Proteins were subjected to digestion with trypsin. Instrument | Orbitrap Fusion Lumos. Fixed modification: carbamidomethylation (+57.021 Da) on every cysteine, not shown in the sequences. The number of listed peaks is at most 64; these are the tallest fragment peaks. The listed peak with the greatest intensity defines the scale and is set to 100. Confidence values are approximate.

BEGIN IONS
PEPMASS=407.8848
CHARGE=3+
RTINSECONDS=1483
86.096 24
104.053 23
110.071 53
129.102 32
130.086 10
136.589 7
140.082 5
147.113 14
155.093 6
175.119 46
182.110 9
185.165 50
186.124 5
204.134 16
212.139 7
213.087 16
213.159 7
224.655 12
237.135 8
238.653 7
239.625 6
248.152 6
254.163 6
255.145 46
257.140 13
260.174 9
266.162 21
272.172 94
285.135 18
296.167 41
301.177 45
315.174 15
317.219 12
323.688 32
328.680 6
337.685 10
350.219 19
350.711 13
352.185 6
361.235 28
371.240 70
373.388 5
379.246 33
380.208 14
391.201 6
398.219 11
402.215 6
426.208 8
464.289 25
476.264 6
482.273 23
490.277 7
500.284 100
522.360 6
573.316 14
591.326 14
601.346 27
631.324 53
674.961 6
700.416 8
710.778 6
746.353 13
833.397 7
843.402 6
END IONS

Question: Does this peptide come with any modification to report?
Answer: Negative.

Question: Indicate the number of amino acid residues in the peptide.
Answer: A total of 10 residues.

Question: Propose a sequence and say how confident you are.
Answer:
1) HKLPDMEVPR (99%)

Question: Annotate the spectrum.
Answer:
m/z 500.284: y4
m/z 272.172: y2
m/z 371.240: y3
m/z 110.071: imm(H)
m/z 631.324: y5
m/z 255.145: y2-NH3
m/z 175.119: y1
m/z 296.167: b5^2
m/z 379.246: b3
m/z 361.235: b3-H2O
m/z 86.096: imm(L/I)
m/z 104.053: imm(M)
m/z 482.273: y4-H2O
m/z 266.162: b2
m/z 213.087: internal PD
m/z 573.316: b5-H2O
m/z 591.326: b5
m/z 746.353: y6
m/z 426.208: b7^2
m/z 238.653: b4^2
m/z 833.397: b7-H2O
m/z 136.589: y2^2
m/z 843.402: y7
m/z 402.215: p-NH3^3
m/z 254.163: y2-H2O
m/z 248.152: b2-H2O
m/z 186.124: y3^2